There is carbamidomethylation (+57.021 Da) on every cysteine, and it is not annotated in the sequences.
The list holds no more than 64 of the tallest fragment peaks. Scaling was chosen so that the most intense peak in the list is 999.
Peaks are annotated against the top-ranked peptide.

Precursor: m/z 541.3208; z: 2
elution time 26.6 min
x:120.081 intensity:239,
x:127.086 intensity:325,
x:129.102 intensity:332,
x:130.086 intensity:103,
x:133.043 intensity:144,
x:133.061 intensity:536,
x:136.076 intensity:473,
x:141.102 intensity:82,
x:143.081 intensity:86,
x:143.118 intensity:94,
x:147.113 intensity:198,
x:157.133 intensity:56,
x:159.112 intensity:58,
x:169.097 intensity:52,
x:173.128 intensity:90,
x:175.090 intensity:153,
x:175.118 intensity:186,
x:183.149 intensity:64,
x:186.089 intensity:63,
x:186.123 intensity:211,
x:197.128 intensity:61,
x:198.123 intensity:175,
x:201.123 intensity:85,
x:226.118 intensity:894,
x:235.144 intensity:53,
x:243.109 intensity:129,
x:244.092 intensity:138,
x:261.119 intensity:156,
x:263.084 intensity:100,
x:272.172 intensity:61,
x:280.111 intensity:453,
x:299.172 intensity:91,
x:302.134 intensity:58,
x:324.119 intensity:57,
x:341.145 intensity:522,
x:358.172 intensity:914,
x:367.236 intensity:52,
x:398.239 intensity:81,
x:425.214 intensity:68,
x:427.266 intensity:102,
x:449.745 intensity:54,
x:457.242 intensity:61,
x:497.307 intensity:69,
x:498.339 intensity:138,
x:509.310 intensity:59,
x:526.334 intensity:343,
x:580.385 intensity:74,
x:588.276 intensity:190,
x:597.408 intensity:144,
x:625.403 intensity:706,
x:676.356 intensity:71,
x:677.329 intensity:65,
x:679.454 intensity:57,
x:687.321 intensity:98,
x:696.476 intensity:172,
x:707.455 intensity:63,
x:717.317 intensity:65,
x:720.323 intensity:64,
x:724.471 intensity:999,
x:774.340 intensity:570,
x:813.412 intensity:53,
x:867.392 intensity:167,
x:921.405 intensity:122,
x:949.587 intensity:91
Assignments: 133.061 = y1 +N, 261.119 = y2 +Q, 358.172 = y3 +P, 457.242 = y4 +V, 186.123 = b2 +KG, 427.266 = b4 +QL, 526.334 = b5 +V, 625.403 = b6 +V, 724.471 = b7 +V, 949.587 = b9 +PQ, 243.109 = y2-H2O, 244.092 = y2-NH3, 341.145 = y3-NH3, 169.097 = b2-NH3, 509.310 = b5-NH3, 498.339 = a5, 597.408 = a6, 696.476 = a7, 186.089 = int(GQ), 197.128 = int(VP), 198.123 = int(PQ-CO), 226.118 = int(PQ), 299.172 = int(GQL), 398.239 = int(GQLV)
Interpretation: KGQLVVVPQN 99%
PTMs: none | Formula: C48H84N14O14 | Calculated monoisotopic mass: 1080.6291 Da | Precursor error: -1.9 ppm | Matched intensity: 56% | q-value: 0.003 | Order not fixed by the main ion series: K1-G2, Q3-L4

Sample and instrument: Proteolytic enzyme: trypsin. Precursors were fragmented using HCD; instrument: Q Exactive HF.